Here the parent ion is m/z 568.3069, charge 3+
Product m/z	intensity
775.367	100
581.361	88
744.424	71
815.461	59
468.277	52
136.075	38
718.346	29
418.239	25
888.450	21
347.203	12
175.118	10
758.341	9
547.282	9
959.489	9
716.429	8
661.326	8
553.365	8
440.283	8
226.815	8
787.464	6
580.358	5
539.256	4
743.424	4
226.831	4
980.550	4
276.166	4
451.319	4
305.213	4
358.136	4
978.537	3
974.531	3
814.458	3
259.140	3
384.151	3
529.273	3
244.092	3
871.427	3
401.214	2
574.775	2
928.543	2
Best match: [TMTpro]-YIYALGGNEAATR, almost certain, 99%
Calculated monoisotopic mass: 1701.9011 Da
Error: -1.3 ppm
Annotated peaks: 775.367: y8 | 581.361: b2 | 744.424: b3 | 815.461: b4 | 468.277: b1 | 136.075: immonium Y | 718.346: y7 | 418.239: y4 | 888.450: y9 | 347.203: y3 | 175.118: y1 | 758.341: y8-NH3 | 547.282: y5 | 959.489: y10 | 716.429: a3 | 661.326: y6 | 553.365: a2 | 440.283: a1 | 787.464: a4 | 276.166: y2 | 305.213: whole tag | 358.136: internal-GGNE | 259.140: y2-NH3 | 529.273: y5-H2O | 244.092: internal-NE | 871.427: y9-NH3 | 401.214: y4-NH3 | 928.543: b5

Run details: Proteolysis was carried out with trypsin. The measurements were made on Orbitrap Fusion Lumos.